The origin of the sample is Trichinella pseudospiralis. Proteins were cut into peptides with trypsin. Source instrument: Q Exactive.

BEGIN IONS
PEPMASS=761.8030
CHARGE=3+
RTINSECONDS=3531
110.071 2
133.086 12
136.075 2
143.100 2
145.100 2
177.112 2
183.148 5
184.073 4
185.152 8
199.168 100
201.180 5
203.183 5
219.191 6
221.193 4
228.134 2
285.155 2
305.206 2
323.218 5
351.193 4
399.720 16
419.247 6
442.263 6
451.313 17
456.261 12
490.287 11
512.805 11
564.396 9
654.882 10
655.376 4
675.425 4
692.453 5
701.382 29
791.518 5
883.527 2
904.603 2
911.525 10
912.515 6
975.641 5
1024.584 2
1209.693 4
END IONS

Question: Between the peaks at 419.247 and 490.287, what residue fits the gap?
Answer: Measured gap 71.040 versus residue mass 71.037: a match to alanine (A).

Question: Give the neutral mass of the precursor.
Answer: 2282.387 Da = 3 × (m/z − 1.00728).

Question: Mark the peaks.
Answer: 451.313 (y1 +K(+304.21)), 564.396 (y2 +I), 692.453 (y3 +Q), 791.518 (y4 +V), 904.603 (y5 +I), 975.641 (y6 +A), 419.247 (b1 +(+304.21)-N), 490.287 (b2 +A), 701.382 (b4 +PN), 675.425 (y3-NH3), 285.155 (int ANV)

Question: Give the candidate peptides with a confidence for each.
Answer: (+304.21)-NAPNPLLANVAIVQIK(+304.21)
How sure: near certain

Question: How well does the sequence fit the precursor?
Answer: The calculated m/z equals 761.8051; accordingly, the error equals -2.8 ppm.